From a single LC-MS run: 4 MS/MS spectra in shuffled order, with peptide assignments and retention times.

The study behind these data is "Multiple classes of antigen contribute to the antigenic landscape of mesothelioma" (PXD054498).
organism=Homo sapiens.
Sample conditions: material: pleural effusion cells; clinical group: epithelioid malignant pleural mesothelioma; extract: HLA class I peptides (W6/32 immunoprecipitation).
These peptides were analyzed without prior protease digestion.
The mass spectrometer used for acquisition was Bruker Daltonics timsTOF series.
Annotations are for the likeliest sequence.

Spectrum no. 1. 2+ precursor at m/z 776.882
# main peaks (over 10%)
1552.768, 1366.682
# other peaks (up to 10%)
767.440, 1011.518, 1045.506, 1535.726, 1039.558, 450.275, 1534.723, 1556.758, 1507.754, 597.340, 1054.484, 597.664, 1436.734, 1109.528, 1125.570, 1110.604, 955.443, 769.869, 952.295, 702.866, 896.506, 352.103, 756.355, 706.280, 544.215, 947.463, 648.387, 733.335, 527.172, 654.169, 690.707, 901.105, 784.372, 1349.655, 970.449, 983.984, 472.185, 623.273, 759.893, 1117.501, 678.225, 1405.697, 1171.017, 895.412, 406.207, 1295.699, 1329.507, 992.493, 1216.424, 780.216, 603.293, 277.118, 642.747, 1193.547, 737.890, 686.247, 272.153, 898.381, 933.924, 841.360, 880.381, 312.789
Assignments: 272.15 a3, 450.28 y3, 597.34 y4, 767.44 y6, 896.51 y7, 1011.52 y8, 1125.57 y9, 1349.66 y11-NH3, 1366.68 y11, 1552.77 p
Call: ADLQNDEVAFRKF (0.99)
Elution time: 26.6 minutes

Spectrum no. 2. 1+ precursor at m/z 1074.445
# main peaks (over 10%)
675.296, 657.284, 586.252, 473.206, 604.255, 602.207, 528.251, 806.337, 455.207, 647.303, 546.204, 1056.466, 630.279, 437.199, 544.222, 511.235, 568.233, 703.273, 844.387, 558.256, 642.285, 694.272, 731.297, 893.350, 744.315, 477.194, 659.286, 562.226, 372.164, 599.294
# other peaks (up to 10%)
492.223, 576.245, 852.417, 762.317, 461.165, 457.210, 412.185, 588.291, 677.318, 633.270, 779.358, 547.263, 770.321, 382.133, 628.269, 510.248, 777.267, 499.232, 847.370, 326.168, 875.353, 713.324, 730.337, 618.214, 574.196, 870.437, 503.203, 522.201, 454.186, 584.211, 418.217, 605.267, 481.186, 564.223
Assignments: 372.16 b3, 382.13 y3-H2O, 455.21 b4-H2O, 473.21 b4, 584.21 y5-H2O, 586.25 b5-H2O, 602.21 y5, 604.26 b5, 605.27 b5 13C, 647.30 a6, 657.28 b6-H2O, 675.30 b6, 703.27 y6, 806.34 b7, 875.35 b8-H2O, 893.35 b8, 1056.47 p-H2O
Call: EELTMAMSY (0.99)
Elution time: 35.6 minutes

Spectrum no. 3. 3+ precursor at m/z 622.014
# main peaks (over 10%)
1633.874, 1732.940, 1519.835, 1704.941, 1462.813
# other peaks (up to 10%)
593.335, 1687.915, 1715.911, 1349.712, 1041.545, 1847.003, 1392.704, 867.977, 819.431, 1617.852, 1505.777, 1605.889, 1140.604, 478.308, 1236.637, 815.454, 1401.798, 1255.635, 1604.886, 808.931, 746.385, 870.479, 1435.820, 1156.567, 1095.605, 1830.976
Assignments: 478.31 b4, 593.34 b5, 808.93 b14-NH3++, 819.43 b7, 1236.64 b10, 1349.71 b11, 1462.81 b12, 1519.84 b13, 1605.89 a14, 1633.87 b14, 1704.94 a15, 1715.91 b15-NH3, 1732.94 b15
Call: KLHVDPENFRLLGNVL (0.99)
Elution time: 52.3 minutes

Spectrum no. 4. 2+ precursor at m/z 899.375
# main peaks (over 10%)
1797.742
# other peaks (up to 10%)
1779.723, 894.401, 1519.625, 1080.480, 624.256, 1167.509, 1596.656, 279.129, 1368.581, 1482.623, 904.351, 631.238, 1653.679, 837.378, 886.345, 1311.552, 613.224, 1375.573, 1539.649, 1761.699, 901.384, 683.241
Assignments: 279.13 y2, 613.22 b10-H2O, 624.26 y6, 631.24 b10, 837.38 y8, 886.35 b12-H2O, 894.40 y9, 904.35 b12, 1080.48 y10, 1167.51 y11, 1311.55 y13, 1368.58 y14, 1375.57 b17, 1482.62 y16, 1519.63 b19, 1539.65 y17, 1596.66 y18, 1653.68 y19, 1797.74 p
Call: SGGGGGGGGSSWGGRSNSGPY (0.99)
Elution time: 12.9 minutes